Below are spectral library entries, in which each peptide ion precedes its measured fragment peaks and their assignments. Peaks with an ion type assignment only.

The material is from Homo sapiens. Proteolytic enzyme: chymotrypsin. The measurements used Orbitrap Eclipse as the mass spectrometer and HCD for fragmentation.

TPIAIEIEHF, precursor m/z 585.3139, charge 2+
(120.080 15) [Imm-F] / (157.133 11) [internal-IA-CO] / (166.086 9) [y1]
(171.112 50) [a2] / (183.149 45) [internal-PI-CO] / (185.128 10) [internal-IA]
(199.107 33) [b2] / (211.144 17) [internal-PI] / (215.138 4) [internal-IE-CO]
(243.134 6) [internal-IE] / (249.099 4) [internal-EH-H2O] / (267.108 8) [internal-EH]
(282.181 18) [internal-PIA] / (285.134 8) [y2-H2O] / (294.181 11) [b3-H2O]
(303.145 70) [y2] / (312.192 23) [b3] / (314.171 9) [internal-AIE]
(355.234 17) [a4] / (365.219 6) [b4-H2O] / (380.194 5) [internal-IEH]
(383.229 30) [b4] / (414.177 8) [y3-H2O] / (427.255 9) [internal-IAIE]
(432.188 24) [y3] / (496.314 4) [b5] / (509.236 7) [internal-EIEH]
(524.309 4) [internal-PIAIE] / (534.790 26) [y9²⁺] / (545.271 16) [y4]
(625.356 7) [b6] / (656.304 11) [y5-H2O] / (674.315 31) [y5]
(769.385 4) [y6-H2O] / (787.399 46) [y6] / (840.430 5) [y7-H2O]
(858.435 100) [y7] / (867.490 7) [b8] / (971.517 44) [y8]
(1068.568 5) [y9]
Est. probability: 99%

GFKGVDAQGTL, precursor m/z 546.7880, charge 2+
(120.080 57) [Imm-F] / (131.081 45) [internal-GT-CO] / (132.102 70) [y1]
(159.076 58) [internal-GT] / (177.102 72) [a2] / (205.097 28) [b2]
(215.139 44) [y2-H2O] / (233.149 98) [y2] / (272.160 71) [y3-H2O]
(290.171 26) [y3] / (390.213 29) [b4] / (400.219 37) [y4-H2O]
(430.717 25) [b9²⁺] / (435.737 35) [y9-H2O²⁺] / (471.257 28) [y5-H2O]
(489.282 79) [b5] / (537.782 100) [prec-H2O²⁺] / (586.282 29) [y6-H2O]
(604.308 70) [b6] / (675.347 75) [b7] / (742.372 30) [y8-H2O]
(786.385 28) [b8-NH3] / (803.406 85) [b8] / (860.428 74) [b9]
(943.464 36) [b10-H2O] / (961.474 45) [b10]
Est. probability: 99%

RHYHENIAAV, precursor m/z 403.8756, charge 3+
(136.075 3) [Imm-Y] / (189.123 7) [y2] / (267.108 2) [internal-HE]
(294.169 2) [b2] / (297.648 8) [b4²⁺] / (362.170 22) [b5²⁺]
(410.186 3) [b6-H2O²⁺] / (410.679 7) [b6-NH3²⁺] / (419.191 100) [b6²⁺]
(429.234 2) [a3] / (457.231 7) [b3] / (475.733 15) [b7²⁺]
(511.251 6) [b8²⁺] / (594.290 10) [b4] / (723.332 5) [b5]
(837.377 11) [b6]
Est. probability: 99%

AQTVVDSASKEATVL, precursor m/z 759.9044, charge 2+
(183.076 36) [b2-NH3] / (200.103 85) [b2] / (231.171 35) [y2]
(283.140 87) [b3-H2O] / (301.151 61) [b3] / (382.209 100) [b4-H2O]
(400.220 19) [b4] / (970.473 30) [b10-NH3] / (1020.522 34) [y10]
(1116.553 18) [b11] / (1119.584 42) [y11] / (1187.585 35) [b12]
(1218.635 18) [y12] / (1270.625 40) [b13-H2O] / (1271.611 27) [b13-NH3]
(1288.627 31) [b13] / (1319.692 27) [y13]
Est. probability: 99%

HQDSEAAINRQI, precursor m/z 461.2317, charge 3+
(249.098 6) [b2-NH3] / (266.124 16) [b2] / (271.151 4) [internal-NR]
(363.141 4) [b3-H2O] / (381.151 11) [b3] / (384.236 4) [internal-INR]
(416.262 9) [y3] / (450.174 8) [b4-H2O] / (468.183 14) [b4]
(513.278 16) [y4-NH3] / (530.304 100) [y4] / (561.768 5) [b10²⁺]
(579.214 17) [b5-H2O] / (597.226 46) [b5] / (626.359 6) [y5-NH3]
(640.267 6) [a6] / (643.387 55) [y5] / (650.252 9) [b6-H2O]
(668.262 53) [b6] / (711.304 6) [a7] / (714.424 32) [y6]
(721.286 6) [b7-H2O] / (739.298 36) [b7] / (785.462 10) [y7]
Est. probability: 99%

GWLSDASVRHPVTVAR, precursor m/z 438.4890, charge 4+
(159.090 15) [Imm-W] / (175.119 12) [y1] / (216.113 74) [a2]
(244.107 51) [b2] / (272.160 65) [internal-TVA] / (321.702 21) [y6²⁺]
(446.272 54) [y4] / (517.810 16) [y9²⁺] / (545.340 15) [y5]
(561.332 29) [y10²⁺] / (596.847 71) [y11²⁺] / (642.395 28) [y6]
(654.364 78) [y12²⁺] / (697.878 100) [y13²⁺] / (779.456 19) [y7]
Est. probability: 99%